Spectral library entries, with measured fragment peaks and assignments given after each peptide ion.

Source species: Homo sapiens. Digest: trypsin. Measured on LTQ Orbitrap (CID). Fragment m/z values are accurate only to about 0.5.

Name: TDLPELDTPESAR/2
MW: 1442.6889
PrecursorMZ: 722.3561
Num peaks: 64
288.3 126
434.5 62
436.5 63
463.8 66
503.2 89
538.5 82
549.0 94
556.0 100
557.8 999 y10(2+)
558.6 122
559.3 351 y5
564.4 155
565.7 68
566.6 101
576.1 98
588.1 72
602.5 115
603.3 161
611.6 186
612.8 96
614.5 338 y11(2+)
632.6 84
641.1 74
643.7 70
660.3 168 y6
661.2 100
669.3 337 b6
670.2 83 b6 13C
677.7 104
683.3 123
686.6 114
687.3 63
689.5 153
690.4 79
692.3 164
694.1 95
698.8 95
701.0 124
704.5 646
709.4 74
713.2 206 prec-H2O(2+)
743.4 70
764.7 130
766.1 181
775.3 470 y7
780.1 71
784.4 195 b7
809.8 145
829.2 66
833.3 77
856.6 131
867.3 93 b8-H2O
878.4 140
885.5 102 b8
887.9 169
907.3 82
940.4 114
952.6 78
1017.6 69 y9
1018.6 66
1114.7 409 y10
1267.4 171
1268.5 126
1269.5 74
How sure: 0.99